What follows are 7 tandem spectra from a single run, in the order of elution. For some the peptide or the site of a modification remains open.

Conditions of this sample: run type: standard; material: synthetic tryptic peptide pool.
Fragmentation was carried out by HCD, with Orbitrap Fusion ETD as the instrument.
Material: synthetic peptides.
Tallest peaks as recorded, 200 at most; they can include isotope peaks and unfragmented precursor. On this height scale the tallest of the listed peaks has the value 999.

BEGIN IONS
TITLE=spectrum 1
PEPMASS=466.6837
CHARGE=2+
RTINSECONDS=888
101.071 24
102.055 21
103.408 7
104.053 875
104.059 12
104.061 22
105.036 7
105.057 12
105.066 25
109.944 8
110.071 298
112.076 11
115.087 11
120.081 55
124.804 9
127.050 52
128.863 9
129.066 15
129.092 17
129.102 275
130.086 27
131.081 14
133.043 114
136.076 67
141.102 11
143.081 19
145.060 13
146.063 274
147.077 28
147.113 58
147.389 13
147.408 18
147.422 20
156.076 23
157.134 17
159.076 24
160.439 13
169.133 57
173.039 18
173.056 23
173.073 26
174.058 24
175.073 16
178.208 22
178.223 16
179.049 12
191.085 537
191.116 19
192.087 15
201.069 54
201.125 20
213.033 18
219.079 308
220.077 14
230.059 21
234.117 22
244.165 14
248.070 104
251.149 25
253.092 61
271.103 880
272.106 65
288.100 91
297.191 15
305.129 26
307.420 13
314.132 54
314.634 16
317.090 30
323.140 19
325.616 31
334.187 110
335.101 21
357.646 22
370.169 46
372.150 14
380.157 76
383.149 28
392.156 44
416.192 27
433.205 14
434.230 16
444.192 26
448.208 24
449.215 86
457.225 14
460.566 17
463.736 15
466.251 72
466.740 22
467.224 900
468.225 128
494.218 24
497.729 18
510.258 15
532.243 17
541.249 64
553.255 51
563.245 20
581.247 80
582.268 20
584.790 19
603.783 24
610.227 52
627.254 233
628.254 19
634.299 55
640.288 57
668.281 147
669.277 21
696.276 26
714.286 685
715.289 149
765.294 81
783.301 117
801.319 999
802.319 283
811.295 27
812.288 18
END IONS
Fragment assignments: none made
Interpretation: no confident match

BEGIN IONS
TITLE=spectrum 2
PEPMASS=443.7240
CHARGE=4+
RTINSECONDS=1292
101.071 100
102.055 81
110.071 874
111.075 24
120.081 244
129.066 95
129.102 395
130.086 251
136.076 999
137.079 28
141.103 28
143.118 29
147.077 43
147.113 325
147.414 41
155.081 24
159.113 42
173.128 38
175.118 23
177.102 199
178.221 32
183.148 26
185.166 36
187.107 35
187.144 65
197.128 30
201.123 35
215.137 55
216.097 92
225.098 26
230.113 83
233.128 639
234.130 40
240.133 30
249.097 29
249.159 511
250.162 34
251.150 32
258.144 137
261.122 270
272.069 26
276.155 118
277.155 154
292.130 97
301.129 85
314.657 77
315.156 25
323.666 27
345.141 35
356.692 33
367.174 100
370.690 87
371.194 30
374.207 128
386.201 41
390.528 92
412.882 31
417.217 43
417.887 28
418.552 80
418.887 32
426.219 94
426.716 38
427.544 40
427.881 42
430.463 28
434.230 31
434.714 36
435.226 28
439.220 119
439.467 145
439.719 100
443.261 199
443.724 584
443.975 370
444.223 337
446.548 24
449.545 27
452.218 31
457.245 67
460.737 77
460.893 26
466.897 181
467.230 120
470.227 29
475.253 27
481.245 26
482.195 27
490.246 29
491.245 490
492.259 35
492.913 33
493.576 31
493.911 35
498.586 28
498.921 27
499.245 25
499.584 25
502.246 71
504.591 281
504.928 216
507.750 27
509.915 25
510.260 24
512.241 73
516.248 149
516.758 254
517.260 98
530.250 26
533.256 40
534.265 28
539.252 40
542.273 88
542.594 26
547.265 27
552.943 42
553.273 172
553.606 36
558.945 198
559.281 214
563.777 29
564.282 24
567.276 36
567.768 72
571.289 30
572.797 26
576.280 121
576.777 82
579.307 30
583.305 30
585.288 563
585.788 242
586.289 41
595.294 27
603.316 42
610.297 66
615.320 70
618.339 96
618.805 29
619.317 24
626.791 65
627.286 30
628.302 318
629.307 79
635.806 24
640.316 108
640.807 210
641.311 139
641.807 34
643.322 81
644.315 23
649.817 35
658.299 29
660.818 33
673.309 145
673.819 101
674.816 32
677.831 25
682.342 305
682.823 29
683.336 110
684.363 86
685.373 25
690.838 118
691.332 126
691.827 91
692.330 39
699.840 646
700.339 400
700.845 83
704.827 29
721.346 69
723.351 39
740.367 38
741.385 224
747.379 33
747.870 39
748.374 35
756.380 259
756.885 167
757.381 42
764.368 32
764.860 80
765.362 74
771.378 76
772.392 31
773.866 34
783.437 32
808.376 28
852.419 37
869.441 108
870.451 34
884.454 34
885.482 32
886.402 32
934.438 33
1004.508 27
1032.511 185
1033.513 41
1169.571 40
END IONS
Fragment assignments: none made
Interpretation: no reliable match

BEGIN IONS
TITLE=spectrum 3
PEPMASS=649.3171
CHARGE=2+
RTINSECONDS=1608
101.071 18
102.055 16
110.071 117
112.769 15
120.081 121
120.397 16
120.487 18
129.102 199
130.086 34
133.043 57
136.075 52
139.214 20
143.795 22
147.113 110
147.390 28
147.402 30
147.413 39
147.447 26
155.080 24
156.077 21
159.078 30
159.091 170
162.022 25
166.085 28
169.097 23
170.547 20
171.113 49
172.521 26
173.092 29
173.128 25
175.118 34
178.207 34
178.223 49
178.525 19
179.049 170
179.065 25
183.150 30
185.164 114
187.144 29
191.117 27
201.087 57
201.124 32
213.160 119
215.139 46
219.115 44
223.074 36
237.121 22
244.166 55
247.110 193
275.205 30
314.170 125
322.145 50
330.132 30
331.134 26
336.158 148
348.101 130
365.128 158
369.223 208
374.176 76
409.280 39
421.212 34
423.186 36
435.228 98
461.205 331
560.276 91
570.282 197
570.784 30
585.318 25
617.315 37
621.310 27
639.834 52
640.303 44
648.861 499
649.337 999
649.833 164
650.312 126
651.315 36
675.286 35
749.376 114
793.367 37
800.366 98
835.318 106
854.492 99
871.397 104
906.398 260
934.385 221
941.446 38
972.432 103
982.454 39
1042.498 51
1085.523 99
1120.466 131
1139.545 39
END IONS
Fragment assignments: none made
Interpretation: unknown

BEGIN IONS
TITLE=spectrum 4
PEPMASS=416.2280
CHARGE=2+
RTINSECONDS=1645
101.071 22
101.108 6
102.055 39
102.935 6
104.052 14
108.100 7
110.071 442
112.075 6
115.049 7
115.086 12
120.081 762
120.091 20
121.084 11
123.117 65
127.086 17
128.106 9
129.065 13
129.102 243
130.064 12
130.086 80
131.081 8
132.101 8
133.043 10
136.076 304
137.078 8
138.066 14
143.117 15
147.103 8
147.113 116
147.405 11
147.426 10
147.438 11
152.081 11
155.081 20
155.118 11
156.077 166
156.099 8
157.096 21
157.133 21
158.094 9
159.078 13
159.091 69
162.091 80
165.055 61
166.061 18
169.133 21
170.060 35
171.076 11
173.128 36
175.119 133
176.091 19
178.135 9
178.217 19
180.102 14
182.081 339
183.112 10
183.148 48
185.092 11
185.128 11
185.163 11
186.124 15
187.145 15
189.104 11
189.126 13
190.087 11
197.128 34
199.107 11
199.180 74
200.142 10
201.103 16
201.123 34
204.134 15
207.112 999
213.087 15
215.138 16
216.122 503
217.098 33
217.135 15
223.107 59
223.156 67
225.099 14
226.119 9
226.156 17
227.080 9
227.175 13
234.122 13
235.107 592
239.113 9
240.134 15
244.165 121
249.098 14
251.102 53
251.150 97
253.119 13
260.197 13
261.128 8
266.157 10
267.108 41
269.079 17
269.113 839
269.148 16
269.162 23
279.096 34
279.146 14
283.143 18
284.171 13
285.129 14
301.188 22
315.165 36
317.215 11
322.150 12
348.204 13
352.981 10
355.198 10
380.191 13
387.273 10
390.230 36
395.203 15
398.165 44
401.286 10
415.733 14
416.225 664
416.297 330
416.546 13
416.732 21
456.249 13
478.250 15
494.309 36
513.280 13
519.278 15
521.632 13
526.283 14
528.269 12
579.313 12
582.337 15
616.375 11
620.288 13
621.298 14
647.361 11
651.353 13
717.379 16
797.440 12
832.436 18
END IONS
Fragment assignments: none made
Interpretation: no peptide assigned

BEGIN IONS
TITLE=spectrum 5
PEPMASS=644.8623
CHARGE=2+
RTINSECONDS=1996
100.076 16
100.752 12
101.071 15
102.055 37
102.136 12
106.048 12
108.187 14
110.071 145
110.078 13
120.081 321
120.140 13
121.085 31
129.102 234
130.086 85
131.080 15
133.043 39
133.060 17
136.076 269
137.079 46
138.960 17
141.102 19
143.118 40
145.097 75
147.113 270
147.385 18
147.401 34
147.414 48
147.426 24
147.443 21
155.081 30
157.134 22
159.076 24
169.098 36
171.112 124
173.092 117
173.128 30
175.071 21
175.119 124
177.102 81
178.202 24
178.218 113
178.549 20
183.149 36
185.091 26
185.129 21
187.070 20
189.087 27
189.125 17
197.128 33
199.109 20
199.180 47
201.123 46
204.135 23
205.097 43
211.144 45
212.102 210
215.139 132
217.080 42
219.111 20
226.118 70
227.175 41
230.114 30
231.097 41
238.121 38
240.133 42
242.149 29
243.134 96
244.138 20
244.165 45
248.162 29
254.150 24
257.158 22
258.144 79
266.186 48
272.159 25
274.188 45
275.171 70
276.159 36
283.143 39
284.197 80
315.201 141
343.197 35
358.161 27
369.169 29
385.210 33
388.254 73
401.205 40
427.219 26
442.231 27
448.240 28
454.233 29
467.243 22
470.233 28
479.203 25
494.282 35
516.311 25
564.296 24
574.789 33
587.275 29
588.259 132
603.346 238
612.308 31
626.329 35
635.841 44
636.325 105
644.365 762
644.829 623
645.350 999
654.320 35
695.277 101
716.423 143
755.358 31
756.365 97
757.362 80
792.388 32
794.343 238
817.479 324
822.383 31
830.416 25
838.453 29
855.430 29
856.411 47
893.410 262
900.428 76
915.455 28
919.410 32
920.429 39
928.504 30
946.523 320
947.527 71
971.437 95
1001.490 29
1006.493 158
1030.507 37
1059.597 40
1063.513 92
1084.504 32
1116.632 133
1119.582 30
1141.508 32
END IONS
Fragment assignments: none made
Interpretation: unknown

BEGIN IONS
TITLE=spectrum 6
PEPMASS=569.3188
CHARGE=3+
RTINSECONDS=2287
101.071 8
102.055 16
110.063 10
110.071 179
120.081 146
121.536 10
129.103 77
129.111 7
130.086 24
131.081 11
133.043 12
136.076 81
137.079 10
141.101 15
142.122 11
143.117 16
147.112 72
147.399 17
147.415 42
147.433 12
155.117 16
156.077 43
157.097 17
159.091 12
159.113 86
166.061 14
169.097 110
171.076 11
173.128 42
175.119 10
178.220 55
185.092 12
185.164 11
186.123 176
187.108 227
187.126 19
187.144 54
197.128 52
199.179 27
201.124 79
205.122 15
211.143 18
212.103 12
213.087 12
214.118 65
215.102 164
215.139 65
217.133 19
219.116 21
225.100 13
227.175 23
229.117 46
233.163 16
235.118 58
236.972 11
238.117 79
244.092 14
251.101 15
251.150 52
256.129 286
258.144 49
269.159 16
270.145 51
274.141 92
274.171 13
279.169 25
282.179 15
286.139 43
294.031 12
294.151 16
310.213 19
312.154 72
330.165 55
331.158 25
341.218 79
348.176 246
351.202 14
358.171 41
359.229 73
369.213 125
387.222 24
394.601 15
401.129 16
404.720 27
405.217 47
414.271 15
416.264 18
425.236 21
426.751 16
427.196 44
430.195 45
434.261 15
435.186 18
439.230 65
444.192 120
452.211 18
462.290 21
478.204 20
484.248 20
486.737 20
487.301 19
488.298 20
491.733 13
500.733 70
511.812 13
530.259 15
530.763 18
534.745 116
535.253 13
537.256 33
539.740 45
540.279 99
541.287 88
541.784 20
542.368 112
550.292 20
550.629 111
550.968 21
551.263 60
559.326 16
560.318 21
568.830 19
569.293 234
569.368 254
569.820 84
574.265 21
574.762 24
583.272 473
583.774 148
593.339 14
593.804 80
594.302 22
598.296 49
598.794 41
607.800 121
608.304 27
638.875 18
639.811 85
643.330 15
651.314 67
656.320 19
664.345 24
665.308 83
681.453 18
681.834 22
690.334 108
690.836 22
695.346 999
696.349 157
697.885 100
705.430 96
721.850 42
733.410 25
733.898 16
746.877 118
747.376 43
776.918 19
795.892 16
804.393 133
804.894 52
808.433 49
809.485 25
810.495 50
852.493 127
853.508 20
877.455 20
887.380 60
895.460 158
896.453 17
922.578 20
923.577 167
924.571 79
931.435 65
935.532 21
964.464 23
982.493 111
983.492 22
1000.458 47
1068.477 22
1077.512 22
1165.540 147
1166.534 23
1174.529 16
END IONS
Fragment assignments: 110.071 = immonium H; 129.103 = y1-H2O+; 129.111 = immonium R; 130.086 = y1-NH3+; 136.076 = immonium Y; 137.079 = immonium Y 13C; 147.112 = y1+; 201.124 = y2-NH3+; 348.176 = b7++; 404.720 = b8++; 695.346 = b7+; 696.349 = b7+ 13C; 808.433 = b8+
Interpretation: TRPDAPGLPYHVALAK, probability 0.25; or another sequence or form, probability 0.75

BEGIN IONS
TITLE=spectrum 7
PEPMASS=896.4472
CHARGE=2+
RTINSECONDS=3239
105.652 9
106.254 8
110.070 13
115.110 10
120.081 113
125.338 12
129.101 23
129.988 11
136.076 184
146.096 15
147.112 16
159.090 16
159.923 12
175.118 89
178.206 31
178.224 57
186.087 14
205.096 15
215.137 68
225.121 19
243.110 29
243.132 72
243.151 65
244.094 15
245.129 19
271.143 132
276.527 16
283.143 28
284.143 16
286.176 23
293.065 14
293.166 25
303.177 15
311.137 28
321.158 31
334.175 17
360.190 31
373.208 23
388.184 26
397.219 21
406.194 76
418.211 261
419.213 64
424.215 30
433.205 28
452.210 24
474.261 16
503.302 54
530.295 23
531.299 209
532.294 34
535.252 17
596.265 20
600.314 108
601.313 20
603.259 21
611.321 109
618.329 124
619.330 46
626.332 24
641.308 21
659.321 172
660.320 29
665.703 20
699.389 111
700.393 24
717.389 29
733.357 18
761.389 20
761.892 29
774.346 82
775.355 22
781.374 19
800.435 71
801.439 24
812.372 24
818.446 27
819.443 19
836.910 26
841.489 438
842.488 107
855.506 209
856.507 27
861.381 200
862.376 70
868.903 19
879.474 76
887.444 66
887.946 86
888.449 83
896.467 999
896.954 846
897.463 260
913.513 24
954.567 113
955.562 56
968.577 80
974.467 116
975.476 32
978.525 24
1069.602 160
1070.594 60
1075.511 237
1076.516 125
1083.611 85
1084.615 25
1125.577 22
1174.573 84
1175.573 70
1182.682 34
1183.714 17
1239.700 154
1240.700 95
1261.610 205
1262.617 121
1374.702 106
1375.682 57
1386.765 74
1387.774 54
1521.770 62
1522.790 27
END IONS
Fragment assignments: none made
Interpretation: no peptide assigned